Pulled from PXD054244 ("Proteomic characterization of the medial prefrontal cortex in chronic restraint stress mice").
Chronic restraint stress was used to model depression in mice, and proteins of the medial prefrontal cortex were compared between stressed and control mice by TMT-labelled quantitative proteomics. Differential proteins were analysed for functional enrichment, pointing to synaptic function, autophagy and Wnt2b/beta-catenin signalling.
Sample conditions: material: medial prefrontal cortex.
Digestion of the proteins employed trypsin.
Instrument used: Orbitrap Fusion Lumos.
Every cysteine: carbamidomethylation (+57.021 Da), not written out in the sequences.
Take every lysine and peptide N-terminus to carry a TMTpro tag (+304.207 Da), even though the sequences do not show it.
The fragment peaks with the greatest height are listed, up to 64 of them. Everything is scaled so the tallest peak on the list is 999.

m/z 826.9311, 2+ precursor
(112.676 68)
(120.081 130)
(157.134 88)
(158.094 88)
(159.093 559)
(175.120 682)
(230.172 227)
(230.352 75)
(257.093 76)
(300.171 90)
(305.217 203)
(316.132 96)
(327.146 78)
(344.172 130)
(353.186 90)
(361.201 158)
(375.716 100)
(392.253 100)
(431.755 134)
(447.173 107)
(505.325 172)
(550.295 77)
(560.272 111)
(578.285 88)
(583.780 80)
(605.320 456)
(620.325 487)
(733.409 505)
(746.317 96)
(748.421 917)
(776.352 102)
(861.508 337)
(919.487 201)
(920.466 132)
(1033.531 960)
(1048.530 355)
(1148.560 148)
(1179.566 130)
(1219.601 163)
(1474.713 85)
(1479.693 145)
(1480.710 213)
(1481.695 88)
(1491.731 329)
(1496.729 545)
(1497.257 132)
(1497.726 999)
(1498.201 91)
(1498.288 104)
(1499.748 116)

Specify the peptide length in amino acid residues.
It contains 10 residues.

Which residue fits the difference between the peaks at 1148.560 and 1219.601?
The step is 71.041; alanine (A) has residue mass 71.037 and matches it.

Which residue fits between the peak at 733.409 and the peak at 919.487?
Observed difference: 186.078. Matching residue: tryptophan (W). Residue mass: 186.079.

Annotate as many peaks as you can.
175.12 [y1] | 361.20 [y2] | 605.32 [y4] | 1033.53 [y7] | 1148.56 [y8] | 1219.60 [y9] | 620.33 [b3] | 733.41 [b4] | 919.49 [b5] | 1048.53 [b6] | 1179.57 [b7] | 158.09 [y1-NH3] | 344.17 [y2-NH3] | 300.17 [internal IW] | 316.13 [internal WE] | 447.17 [internal WEM] | 159.09 [immonium W] | 305.22 [intact tag]

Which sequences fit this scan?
{"EADIWEMLWR": 0.99}

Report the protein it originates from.
Melanoma-associated antigen E1 (Magee1, Q6PCZ4), residues 568 to 577.

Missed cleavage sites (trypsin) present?
Zero.

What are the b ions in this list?
b3, b4, b5, b6 and b7.